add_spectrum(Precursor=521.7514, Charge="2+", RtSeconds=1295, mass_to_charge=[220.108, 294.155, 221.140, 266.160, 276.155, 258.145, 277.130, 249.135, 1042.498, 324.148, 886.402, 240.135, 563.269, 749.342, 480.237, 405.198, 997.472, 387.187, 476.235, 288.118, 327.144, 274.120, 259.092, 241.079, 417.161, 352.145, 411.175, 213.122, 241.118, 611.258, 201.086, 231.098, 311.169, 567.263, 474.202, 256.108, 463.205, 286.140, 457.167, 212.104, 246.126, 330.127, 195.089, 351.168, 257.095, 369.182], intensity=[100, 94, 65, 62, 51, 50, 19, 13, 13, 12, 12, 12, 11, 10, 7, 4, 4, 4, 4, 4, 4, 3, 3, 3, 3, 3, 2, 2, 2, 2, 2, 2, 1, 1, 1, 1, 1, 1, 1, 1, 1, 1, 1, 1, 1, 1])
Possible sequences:
  [Carbamidomethyl]-VHWSAEEK: 85%
Mods: carbamidomethylation on the N-terminus
Molecular formula: C46H67N13O15
Intensity explained: 58%
Bonds covered: 6 of 7
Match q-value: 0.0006
Order not shown by the fragments: E7-K8
Fragment matches: 201.086 (int(AE)) | 231.098 (int(EE-28)) | 241.079 (int(EE-18)) | 256.108 (int(WS-18)) | 258.145 (y2-18) | 259.092 (int(EE)) | 266.160 (a2) | 274.120 (int(WS)) | 276.155 (y2) | 288.118 (int(SAE)) | 294.155 (b2) | 330.127 (int(AEE)) | 387.187 (y3-18) | 405.198 (y3) | 411.175 (int(HWS)) | 417.161 (int(SAEE)) | 476.235 (y4) | 480.237 (b3) | 563.269 (y5) | 567.263 (b4) | 749.342 (y6) | 886.402 (y7) | 1042.498 (parent)

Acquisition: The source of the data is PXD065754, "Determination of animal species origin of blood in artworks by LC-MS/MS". Sample details: extract: tryptic peptide digest. Proteins were proteolysed with trypsin. For these measurements the instrument was timsTOF HT.